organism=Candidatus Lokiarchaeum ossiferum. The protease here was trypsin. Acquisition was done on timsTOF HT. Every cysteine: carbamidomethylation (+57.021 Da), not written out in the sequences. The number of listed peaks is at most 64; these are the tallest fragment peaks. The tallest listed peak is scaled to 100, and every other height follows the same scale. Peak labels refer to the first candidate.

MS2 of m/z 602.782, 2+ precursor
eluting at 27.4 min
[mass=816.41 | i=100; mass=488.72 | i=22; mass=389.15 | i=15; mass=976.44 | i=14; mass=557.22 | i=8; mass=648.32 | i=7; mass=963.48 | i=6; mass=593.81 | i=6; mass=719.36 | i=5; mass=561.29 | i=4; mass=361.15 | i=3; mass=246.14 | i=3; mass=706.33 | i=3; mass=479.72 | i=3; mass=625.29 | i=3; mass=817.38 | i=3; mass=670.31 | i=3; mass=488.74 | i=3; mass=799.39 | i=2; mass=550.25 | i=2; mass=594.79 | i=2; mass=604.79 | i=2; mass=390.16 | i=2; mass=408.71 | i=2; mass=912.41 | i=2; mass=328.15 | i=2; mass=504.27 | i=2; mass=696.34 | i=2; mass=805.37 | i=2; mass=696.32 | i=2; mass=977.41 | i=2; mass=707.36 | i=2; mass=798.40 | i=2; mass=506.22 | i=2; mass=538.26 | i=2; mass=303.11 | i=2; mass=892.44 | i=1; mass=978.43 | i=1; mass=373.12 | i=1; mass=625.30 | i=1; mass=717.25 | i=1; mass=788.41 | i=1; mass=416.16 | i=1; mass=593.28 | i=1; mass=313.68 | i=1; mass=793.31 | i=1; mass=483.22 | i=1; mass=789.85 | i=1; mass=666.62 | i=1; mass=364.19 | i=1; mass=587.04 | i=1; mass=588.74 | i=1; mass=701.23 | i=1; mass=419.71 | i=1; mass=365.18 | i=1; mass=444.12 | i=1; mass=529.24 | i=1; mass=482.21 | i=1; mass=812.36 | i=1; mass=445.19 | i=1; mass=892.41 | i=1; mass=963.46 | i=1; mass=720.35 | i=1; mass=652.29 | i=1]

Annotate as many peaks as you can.
361.15 -> a3+; 389.15 -> b3+; 408.71 -> y8++; 416.16 -> int(CPAS); 479.72 -> y9-H2O++; 488.72 -> y9++; 504.27 -> y4+; 557.22 -> int(PASGED); 561.29 -> y5+; 648.32 -> y6+; 719.36 -> y7+; 798.40 -> y8-H2O+; 816.41 -> y8+; 976.44 -> y9+

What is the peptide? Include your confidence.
{"DLCPASGEDIK": 0.99}

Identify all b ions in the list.
b3.